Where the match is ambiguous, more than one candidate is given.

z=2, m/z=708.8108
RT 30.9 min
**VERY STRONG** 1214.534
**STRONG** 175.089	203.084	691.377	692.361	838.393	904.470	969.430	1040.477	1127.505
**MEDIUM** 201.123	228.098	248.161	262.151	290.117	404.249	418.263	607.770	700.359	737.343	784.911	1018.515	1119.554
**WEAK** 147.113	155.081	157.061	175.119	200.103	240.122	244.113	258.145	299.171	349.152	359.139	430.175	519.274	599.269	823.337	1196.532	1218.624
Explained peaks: y1 +K at 147.113 | y3 +KE at 404.249 | y4 +D at 519.274 | y6 +MS at 737.343 | y7 +T at 838.393 | y8 +M at 969.430 | y9 +A at 1040.477 | y10 +S at 1127.505 | y11 +S at 1214.534 | y11++ at 607.770 | b2 +AM at 203.084 | b3 +S at 290.117 | y2-H2O at 258.145 | y11-H2O at 1196.532 | b4-H2O at 359.139 | b5-H2O at 430.175 | a2 at 175.089
Best match: AMSSAMTMSDKEK - confident
Mods: none; Molecular formula: C55H97N15O22S3; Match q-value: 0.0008; Stretches of unproven order: A1-M2, M8-S9, K11-E12

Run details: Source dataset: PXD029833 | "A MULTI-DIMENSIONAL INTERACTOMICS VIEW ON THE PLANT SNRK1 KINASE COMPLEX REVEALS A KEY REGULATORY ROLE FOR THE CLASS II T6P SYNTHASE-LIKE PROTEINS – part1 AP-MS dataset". Species sampled: Arabidopsis thaliana. Cleaved with trypsin.